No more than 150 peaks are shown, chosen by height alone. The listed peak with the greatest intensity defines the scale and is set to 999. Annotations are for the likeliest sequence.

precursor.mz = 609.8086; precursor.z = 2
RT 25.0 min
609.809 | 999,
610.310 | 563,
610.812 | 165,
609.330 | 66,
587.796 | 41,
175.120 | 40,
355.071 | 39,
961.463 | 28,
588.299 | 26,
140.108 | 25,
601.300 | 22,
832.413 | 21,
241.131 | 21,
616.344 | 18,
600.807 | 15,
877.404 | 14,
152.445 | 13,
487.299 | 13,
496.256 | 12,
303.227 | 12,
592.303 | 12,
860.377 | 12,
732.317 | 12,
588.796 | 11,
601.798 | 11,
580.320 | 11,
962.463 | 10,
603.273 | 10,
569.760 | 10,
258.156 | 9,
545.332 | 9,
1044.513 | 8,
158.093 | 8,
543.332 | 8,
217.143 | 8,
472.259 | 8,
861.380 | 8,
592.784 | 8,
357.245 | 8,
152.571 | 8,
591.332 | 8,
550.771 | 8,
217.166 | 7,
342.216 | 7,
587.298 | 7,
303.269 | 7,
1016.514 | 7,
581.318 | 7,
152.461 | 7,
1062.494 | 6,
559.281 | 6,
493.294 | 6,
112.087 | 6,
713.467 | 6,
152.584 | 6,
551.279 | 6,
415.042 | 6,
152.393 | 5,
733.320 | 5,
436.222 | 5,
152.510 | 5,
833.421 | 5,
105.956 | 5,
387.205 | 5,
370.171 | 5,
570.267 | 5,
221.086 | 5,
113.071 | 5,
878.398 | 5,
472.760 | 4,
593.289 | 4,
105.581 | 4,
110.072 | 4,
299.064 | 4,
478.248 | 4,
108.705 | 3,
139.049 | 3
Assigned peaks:
175.120,y1
487.299,y3
616.344,y4
832.413,y6
961.463,y7
559.281,y8(2+)
258.156,b2
387.205,b3
603.273,b5
732.317,b6
860.377,b7
158.093,y1-NH3
342.216,y2-NH3
550.771,y8-NH3(2+)
241.131,b2-NH3
370.171,b3-NH3
600.807,parent-H2O(2+)
601.300,parent-NH3(2+)
609.809,parent(2+)
112.087,Imm-R-NH3
601.798,parent-NH3(2+)+i
610.310,parent(2+)+i
610.812,parent(2+)+2i
733.320,b6+i
833.421,y6+i
861.380,b7+i
962.463,y7+i
Likeliest peptide: TRESEEQK[+56.0262]R
Confidence: 0.90
Chemical formula: C48H83N17O20 | Mass error: +2.1 ppm | Backbone bonds with an ion: 7 of 8 | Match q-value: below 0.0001 | From protein: Glutamate dehydrogenase 1, mitochondrial (GLUD1, P00367) | Measured neutral mass: 1217.603 Da | Order taken from the database: S4-E5

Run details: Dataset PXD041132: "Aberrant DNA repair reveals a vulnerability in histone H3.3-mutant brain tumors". The material is from Homo sapiens. The sample: strain: U2OS; material: cells (histone gel bands from total extract). Enzymatic digestion was performed using trypsin. Peptides were fragmented with HCD and the spectra were recorded on Q Exactive HF.